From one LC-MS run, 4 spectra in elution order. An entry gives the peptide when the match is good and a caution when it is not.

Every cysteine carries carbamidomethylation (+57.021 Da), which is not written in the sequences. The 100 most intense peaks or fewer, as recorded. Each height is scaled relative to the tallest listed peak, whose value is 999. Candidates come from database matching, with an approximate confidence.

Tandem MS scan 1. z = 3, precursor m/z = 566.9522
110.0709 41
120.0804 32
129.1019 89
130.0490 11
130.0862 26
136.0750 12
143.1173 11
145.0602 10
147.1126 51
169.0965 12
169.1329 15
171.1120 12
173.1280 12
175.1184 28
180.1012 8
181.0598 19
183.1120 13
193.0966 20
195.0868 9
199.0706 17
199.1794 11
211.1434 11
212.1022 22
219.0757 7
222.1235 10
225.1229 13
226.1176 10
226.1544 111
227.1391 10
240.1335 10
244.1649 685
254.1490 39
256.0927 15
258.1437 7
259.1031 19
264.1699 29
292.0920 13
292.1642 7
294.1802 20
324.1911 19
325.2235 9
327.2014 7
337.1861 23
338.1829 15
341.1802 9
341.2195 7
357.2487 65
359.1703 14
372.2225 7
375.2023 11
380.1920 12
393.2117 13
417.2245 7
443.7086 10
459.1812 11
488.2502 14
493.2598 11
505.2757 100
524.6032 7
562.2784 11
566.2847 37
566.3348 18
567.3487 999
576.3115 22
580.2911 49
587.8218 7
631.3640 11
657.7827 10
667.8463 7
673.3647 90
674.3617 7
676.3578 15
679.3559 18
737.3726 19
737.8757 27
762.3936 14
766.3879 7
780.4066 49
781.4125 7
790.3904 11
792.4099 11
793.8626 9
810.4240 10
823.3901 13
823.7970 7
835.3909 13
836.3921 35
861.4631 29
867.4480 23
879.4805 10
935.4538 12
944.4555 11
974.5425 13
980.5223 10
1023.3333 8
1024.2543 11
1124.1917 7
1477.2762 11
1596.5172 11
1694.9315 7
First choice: (+43.01)-MSSGNAKIGHPAPNFK, probability 99%
Explained intensity: 16%
Bond coverage: 8 of 15
Source protein: Peroxiredoxin-1 (PRDX1, Q06830)
Residues: 1-16
Organism: Homo sapiens
Assignments: 147.1126 (y1); 294.1802 (y2); 505.2757 (y4); 576.3115 (y5); 673.3647 (y6); 337.1861 (y6 2+); 810.4240 (y7); 867.4480 (y8); 980.5223 (y9); 129.1019 (y1-H2O); 130.0862 (y1-NH3); 488.2502 (y4-NH3); 110.0709 (immonium H); 120.0804 (immonium F); 674.3617 (y6 iso1)

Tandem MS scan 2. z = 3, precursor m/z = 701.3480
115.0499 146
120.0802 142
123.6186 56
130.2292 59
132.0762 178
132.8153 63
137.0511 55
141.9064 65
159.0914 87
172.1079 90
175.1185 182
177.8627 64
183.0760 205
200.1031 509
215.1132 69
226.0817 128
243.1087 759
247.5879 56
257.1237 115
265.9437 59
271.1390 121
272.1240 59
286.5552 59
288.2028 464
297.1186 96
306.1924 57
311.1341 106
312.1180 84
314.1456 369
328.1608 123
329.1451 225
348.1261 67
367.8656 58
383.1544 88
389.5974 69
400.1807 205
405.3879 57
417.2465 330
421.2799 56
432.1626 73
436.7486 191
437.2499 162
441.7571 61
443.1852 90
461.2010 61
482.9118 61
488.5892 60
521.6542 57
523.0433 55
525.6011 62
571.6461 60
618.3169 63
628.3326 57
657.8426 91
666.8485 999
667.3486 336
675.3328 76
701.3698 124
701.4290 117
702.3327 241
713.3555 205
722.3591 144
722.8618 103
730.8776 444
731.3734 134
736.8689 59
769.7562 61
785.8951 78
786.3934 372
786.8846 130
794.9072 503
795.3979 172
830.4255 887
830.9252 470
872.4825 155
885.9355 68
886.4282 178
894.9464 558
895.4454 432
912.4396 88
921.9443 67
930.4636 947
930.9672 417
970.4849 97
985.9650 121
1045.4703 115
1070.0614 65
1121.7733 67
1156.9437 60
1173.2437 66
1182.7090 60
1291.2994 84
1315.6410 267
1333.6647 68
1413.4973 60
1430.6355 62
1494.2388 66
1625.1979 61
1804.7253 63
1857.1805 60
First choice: (+43.01)-AQAEAQQPTFDALRDELR, probability 99%
Explained intensity: 70%
Bond coverage: 12 of 17
Source protein: Plectin (PLEC, Q15149)
Residues: 1274-1291
Organism: Homo sapiens
Assignments: 175.1185 (y1); 288.2028 (y2); 417.2465 (y3); 436.7486 (y7 2+); 618.3169 (y10 2+); 666.8485 (y11 2+); 730.8776 (y12 2+); 794.9072 (y13 2+); 830.4255 (y14 2+); 894.9464 (y15 2+); 930.4636 (y16 2+); 115.0499 (b1); 243.1087 (b2); 314.1456 (b3); 443.1852 (b4); 970.4849 (y8-NH3); 657.8426 (y11-H2O 2+); 722.3591 (y12-NH3 2+); 786.3934 (y13-NH3 2+); 885.9355 (y15-H2O 2+); 886.4282 (y15-NH3 2+); 921.9443 (y16-NH3 2+); 226.0817 (b2-NH3); 297.1186 (b3-NH3); 215.1132 (a2); 172.1079 (QA-CO internal); 200.1031 (QA internal); 257.1237 (QQ internal); 272.1240 (AEA internal); 311.1341 (QAE-H2O internal); 328.1608 (AQQ internal); 329.1451 (QAE internal); 400.1807 (QAEA internal); 461.2010 (PTFD internal); 120.0802 (immonium F); 437.2499 (y7 2+ iso1); 667.3486 (y11 2+ iso1); 722.8618 (y12-NH3 2+ iso1); 731.3734 (y12 2+ iso1); 830.9252 (y14 2+ iso1); 895.4454 (y15 2+ iso1); 930.9672 (y16 2+ iso1)

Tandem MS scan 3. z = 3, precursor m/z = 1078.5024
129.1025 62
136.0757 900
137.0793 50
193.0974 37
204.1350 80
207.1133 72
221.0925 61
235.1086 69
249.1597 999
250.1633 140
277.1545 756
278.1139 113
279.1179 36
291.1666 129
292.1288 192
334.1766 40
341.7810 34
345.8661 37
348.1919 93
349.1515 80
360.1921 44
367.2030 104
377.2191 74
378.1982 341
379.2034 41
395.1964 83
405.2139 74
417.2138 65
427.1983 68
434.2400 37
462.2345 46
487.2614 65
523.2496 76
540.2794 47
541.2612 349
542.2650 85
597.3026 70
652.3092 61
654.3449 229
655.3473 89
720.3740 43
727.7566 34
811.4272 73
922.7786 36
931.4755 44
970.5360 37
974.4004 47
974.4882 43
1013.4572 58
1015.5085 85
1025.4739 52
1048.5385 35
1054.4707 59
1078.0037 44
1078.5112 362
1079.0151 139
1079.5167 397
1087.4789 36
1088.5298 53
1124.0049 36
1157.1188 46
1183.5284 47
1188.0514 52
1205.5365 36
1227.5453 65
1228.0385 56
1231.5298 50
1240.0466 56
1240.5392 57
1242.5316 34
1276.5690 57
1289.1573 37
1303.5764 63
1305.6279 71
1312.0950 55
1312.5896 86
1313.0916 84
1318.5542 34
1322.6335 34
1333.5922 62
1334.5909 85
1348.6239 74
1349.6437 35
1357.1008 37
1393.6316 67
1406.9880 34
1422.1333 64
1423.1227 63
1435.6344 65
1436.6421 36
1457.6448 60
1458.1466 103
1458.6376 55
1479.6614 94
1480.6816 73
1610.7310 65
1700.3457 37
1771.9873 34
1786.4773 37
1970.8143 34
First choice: LYAGYGLSETSGPHFMSSPYNYR(+0.98)LYSSGK, probability 75%; else LYAGYGLSETSGPHFMSSPYN(+0.98)YRLYSSGK, probability 15%
Source protein: Long-chain-fatty-acid--CoA ligase ACSBG1 (ACSBG1, Q96GR2)
Residues: 470-498
Organism: Homo sapiens
Assignments (top candidate): 204.1350 (y2); 291.1666 (y3); 378.1982 (y4); 541.2612 (y5); 654.3449 (y6); 811.4272 (y7); 974.4882 (y8); 1088.5298 (y9); 277.1545 (b2); 348.1919 (b3); 405.2139 (b4); 129.1025 (y1-H2O); 360.1921 (y4-H2O); 523.2496 (y5-H2O); 1240.0466 (y22-NH3 2+); 720.3740 (b7-H2O); 249.1597 (a2); 377.2191 (a4); 193.0974 (GY-CO internal); 207.1133 (YA-CO internal); 221.0925 (GY internal); 235.1086 (YA internal); 278.1139 (YN internal); 279.1179 (FM internal); 292.1288 (YAG internal); 334.1766 (YGL internal); 349.1515 (AGYG internal); 434.2400 (YR(+0.98)L internal); 597.3026 (YR(+0.98)LY internal); 136.0757 (immonium Y); 137.0793 (immonium Y iso1); 250.1633 (a2 iso1); 379.2034 (y4 iso1); 542.2650 (y5 iso1); 655.3473 (y6 iso1); 1240.5392 (y22-NH3 2+ iso1)

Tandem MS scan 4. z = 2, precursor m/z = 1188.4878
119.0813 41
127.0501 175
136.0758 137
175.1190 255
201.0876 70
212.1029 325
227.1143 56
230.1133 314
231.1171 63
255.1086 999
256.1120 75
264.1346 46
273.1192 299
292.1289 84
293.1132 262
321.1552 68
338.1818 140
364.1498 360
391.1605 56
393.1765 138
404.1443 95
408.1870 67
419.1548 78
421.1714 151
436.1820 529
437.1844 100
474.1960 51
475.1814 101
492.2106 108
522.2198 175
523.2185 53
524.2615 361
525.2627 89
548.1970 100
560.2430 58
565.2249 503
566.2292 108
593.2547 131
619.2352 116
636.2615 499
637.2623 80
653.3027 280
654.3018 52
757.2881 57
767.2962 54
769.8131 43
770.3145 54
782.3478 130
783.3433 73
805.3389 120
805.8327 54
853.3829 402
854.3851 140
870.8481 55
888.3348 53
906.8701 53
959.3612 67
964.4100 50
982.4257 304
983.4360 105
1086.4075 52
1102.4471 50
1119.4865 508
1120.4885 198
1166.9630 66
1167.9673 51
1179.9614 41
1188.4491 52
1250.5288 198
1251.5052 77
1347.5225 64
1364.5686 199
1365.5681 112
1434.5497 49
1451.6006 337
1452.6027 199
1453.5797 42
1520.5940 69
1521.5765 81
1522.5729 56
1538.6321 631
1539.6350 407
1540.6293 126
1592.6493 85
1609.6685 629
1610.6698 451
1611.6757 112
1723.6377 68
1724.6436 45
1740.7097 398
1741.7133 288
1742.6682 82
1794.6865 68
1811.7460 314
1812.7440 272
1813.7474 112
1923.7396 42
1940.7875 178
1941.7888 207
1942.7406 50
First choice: (+43.01)-TQYEAMASSNMHEAEEWYR, probability 99%
Explained intensity: 80%
Bond coverage: 17 of 18
Source protein: Glial fibrillary acidic protein (GFAP, P14136)
Residues: 240-258
Organism: Homo sapiens
Assignments: 175.1190 (y1); 338.1818 (y2); 524.2615 (y3); 653.3027 (y4); 782.3478 (y5); 853.3829 (y6); 982.4257 (y7); 1119.4865 (y8); 1250.5288 (y9); 1364.5686 (y10); 1451.6006 (y11); 1538.6321 (y12); 769.8131 (y12 2+); 1609.6685 (y13); 805.3389 (y13 2+); 1740.7097 (y14); 1811.7460 (y15); 1940.7875 (y16); 273.1192 (b2); 436.1820 (b3); 565.2249 (b4); 636.2615 (b5); 767.2962 (b6); 321.1552 (y2-NH3); 964.4100 (y7-H2O); 1592.6493 (y13-NH3); 255.1086 (b2-H2O); 419.1548 (b3-NH3); 548.1970 (b4-NH3); 619.2352 (b5-NH3); 408.1870 (a3); 1179.9614 (precursor-NH3 2+); 201.0876 (EA internal); 264.1346 (QY-CO internal); 292.1289 (QY internal); 293.1132 (YE internal); 364.1498 (YEA internal); 421.1714 (QYE internal); 492.2106 (QYEA internal); 136.0758 (immonium Y); 256.1120 (b2-H2O iso1); 437.1844 (b3 iso1); 525.2627 (y3 iso1); 566.2292 (b4 iso1); 637.2623 (b5 iso1); 654.3018 (y4 iso1); 770.3145 (y12 2+ iso1); 854.3851 (y6 iso1); 983.4360 (y7 iso1); 1120.4885 (y8 iso1); 1365.5681 (y10 iso1); 1452.6027 (y11 iso1); 1539.6350 (y12 iso1); 1540.6293 (y12 iso2); 1610.6698 (y13 iso1); 1611.6757 (y13 iso2); 1741.7133 (y14 iso1); 1812.7440 (y15 iso1); 1813.7474 (y15 iso2); 1941.7888 (y16 iso1)

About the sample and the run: Sampled organism(s): Homo sapiens. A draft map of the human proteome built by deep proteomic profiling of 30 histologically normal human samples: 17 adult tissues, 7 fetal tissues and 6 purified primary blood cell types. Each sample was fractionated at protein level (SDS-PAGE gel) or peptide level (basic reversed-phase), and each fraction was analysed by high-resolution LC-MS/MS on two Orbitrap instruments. Sample details: clinical group: histologically normal; time: adult; material: spinal cord; extract: basic reversed-phase peptide fractionation; method: basic reversed-phase fractionation, LTQ Orbitrap Elite; fraction: 03. The proteins had been digested by trypsin. The experiment used HCD for fragmentation.